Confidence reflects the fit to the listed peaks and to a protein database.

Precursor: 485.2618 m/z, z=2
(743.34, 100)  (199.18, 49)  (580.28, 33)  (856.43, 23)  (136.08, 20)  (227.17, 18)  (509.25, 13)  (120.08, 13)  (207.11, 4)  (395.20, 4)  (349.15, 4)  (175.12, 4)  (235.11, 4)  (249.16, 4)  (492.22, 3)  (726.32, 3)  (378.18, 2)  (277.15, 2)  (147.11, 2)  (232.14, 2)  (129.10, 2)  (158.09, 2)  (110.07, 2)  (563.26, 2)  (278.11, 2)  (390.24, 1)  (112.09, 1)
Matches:
  ILYANYGR	99%
Modifications: none
Formula: C45H68N12O12
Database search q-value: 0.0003
Order not shown by the fragments: none
Ion assignments: 175.12 y_1+ +R; 232.14 y_2+ +G; 395.20 y_3+ +Y; 509.25 y_4+ +N; 580.28 y_5+ +A; 743.34 y_6+ +Y; 856.43 y_7+ +L; 227.17 b_2+ +IL; 390.24 b_3+ +Y; 158.09 y_1-NH3+; 378.18 y_3-NH3+; 492.22 y_4-NH3+; 563.26 y_5-NH3+; 726.32 y_6-NH3+; 199.18 a_2+; 207.11 internal YA-CO; 235.11 internal YA; 249.16 internal LY-CO; 277.15 internal LY; 278.11 internal NY; 349.15 internal YAN; 112.09 imm R-NH3; 136.08 imm Y

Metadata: Origin (species): Actinia fragacea. Experimental condition: material: nematocysts; extract: SDT buffer protein extract, trypsin digest. Proteins were subjected to digestion with trypsin. Note that the instrument was Q Exactive HF.